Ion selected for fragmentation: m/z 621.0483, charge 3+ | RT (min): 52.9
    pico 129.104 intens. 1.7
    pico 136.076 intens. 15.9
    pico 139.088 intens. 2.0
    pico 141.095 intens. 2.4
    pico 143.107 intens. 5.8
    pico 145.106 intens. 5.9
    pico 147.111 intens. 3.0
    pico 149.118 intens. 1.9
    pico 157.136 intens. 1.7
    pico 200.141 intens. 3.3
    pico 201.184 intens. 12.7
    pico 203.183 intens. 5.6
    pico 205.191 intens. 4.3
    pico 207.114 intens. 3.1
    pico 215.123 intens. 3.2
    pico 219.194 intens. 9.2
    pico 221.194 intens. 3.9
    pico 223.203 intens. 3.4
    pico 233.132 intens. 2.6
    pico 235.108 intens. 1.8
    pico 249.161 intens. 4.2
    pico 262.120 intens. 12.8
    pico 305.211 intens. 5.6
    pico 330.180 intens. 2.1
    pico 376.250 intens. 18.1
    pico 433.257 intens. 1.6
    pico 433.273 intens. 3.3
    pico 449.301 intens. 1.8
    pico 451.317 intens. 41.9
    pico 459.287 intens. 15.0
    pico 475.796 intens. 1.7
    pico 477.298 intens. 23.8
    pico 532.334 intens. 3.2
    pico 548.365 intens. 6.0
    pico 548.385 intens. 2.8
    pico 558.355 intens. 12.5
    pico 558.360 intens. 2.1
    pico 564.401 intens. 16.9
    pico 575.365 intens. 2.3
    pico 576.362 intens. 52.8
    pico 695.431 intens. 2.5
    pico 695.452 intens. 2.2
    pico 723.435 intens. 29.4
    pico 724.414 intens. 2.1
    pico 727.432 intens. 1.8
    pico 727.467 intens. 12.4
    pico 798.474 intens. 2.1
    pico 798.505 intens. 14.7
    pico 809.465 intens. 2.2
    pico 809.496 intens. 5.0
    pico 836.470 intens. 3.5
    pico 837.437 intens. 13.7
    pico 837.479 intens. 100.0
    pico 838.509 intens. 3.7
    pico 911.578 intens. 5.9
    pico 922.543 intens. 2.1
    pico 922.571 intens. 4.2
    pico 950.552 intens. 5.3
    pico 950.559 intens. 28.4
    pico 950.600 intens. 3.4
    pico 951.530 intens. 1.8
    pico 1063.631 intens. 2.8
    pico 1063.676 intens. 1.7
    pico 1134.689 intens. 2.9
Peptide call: (itraq8)-ATVFNILAYIK(itraq8) (99%)
Calculated monoisotopic mass: 1860.1334 Da; Precursor error: -5.6 ppm; Cleavages seen: 10 of 10; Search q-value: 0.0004; Source protein: Interferon induced protein with tetratricopeptide repeats 2 (IFIT2, A0ABI7WBZ4); Protein positions: 59-69; Species: Felis catus; Order not shown by the fragments: none
Peak annotations: 451.32 y1; 564.40 y2; 727.47 y3; 798.51 y4; 911.58 y5; 376.25 b1; 477.30 b2; 576.36 b3; 723.44 b4; 837.48 b5; 950.56 b6; 1063.63 b7; 1134.69 b8; 459.29 b2-H2O; 558.36 b3-H2O; 449.30 a2; 548.37 a3; 922.57 a6; 207.11 int(AY-CO); 235.11 int(AY); 262.12 int(FN); 136.08 imm(Y); 305.21 tag ion

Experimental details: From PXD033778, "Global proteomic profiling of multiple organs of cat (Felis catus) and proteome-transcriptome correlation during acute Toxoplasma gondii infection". Sample from Felis catus. Conditions of this sample: time: 7 days post-infection. Proteins were cut into peptides with trypsin. For these measurements the instrument was TripleTOF 5600.